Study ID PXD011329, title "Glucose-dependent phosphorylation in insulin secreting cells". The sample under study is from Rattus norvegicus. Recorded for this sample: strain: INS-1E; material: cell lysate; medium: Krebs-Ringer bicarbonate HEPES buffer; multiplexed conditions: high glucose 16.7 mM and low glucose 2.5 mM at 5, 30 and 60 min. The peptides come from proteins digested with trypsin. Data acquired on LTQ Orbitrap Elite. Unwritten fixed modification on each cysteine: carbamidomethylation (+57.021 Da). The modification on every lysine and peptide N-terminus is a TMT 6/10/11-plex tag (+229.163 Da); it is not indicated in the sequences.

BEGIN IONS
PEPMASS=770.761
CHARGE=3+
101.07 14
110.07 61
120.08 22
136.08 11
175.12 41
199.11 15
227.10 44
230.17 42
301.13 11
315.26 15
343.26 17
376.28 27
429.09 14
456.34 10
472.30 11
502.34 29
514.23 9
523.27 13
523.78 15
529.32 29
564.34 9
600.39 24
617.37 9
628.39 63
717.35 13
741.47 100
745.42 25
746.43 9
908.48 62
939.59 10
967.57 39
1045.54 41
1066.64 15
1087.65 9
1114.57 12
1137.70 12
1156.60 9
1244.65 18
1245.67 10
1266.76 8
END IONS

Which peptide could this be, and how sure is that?
LEGVLPEVAQHYQDTLIR 0.99

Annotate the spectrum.
b5 741.47; b4 628.39; y7 908.48; imm. H 110.07; PE internal 227.10; tag ion 230.17; y1 175.12; y8 1045.54; b7 967.57; y4 502.34; b3 529.32; y6 745.42; a4 600.39; y10 1244.65; b1 343.26; b8 1066.64; y8²⁺ isotope 523.78; PE-CO internal 199.11; a1 315.26; imm. Q 101.07; y8²⁺ 523.27; imm. Y 136.08; b2 472.30; HY internal 301.13; y5 617.37

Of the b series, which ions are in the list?
b1, b2, b3, b4, b5, b7 and b8.

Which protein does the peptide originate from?
IQ motif containing GTPase activating protein 1 (Iqgap1, A0A8I6AJK7), residues 687 to 704.

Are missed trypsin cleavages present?
None.